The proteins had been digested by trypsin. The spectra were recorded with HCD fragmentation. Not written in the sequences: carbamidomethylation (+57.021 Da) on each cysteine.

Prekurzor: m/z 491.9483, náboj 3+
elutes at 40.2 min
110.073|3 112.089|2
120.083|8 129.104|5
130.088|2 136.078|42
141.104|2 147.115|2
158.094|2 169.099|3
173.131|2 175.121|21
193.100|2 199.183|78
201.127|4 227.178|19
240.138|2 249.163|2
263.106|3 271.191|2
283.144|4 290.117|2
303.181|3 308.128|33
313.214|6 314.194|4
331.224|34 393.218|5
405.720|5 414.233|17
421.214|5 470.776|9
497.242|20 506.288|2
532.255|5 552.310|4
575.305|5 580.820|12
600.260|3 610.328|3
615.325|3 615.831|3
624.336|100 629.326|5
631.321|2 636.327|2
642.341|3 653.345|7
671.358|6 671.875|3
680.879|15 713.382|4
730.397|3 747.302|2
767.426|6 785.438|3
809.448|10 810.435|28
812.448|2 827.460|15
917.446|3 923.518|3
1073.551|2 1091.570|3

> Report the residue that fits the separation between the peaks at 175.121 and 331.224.
With a residue mass of 156.101, arginine (R) matches the gap of 156.103.

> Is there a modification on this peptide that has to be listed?
Modifications to report: none.

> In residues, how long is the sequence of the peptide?
It has 13 residues.

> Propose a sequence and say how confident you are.
LLSGYLPANVDRR
Match confidence: 99%

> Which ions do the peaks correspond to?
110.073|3 [n/a] 112.089|2 [immonium R-NH3]
120.083|8 [n/a] 129.104|5 [n/a]
130.088|2 [n/a] 136.078|42 [immonium Y]
141.104|2 [internal PA-CO] 147.115|2 [n/a]
158.094|2 [y(1)-NH3] 169.099|3 [internal PA]
173.131|2 [internal LS-CO] 175.121|21 [y(1)]
193.100|2 [n/a] 199.183|78 [a(2)]
201.127|4 [internal LS] 227.178|19 [b(2)]
240.138|2 [n/a] 249.163|2 [n/a]
263.106|3 [n/a] 271.191|2 [n/a]
283.144|4 [internal PAN] 290.117|2 [internal SGY-H2O]
303.181|3 [n/a] 308.128|33 [internal SGY]
313.214|6 [y(2)-H2O] 314.194|4 [y(2)-NH3]
331.224|34 [y(2)] 393.218|5 [n/a]
405.720|5 [y(7)-NH3^2+] 414.233|17 [y(7)^2+]
421.214|5 [internal LSGY] 470.776|9 [y(8)^2+]
497.242|20 [internal PANVD] 506.288|2 [n/a]
532.255|5 [n/a] 552.310|4 [y(9)^2+]
575.305|5 [n/a] 580.820|12 [y(10)^2+]
600.260|3 [n/a] 610.328|3 [n/a]
615.325|3 [y(11)-H2O^2+] 615.831|3 [y(11)-H2O^2+ iso1]
624.336|100 [y(11)^2+] 629.326|5 [n/a]
631.321|2 [n/a] 636.327|2 [n/a]
642.341|3 [y(5)-NH3] 653.345|7 [internal PANVDR]
671.358|6 [n/a] 671.875|3 [y(12)-H2O^2+]
680.879|15 [y(12)^2+] 713.382|4 [y(6)-NH3]
730.397|3 [n/a] 747.302|2 [n/a]
767.426|6 [n/a] 785.438|3 [n/a]
809.448|10 [y(7)-H2O] 810.435|28 [y(7)-NH3]
812.448|2 [n/a] 827.460|15 [y(7)]
917.446|3 [n/a] 923.518|3 [y(8)-NH3]
1073.551|2 [n/a] 1091.570|3 [n/a]

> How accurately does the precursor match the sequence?
theoretical_mz=491.9439; error=+8.9 ppm.

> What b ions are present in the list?
b2.

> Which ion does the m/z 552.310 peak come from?
The ion y(9)^2+ gives the peak at m/z 552.310; it corresponds to the last 9 residues (YLPANVDRR), charge 2+.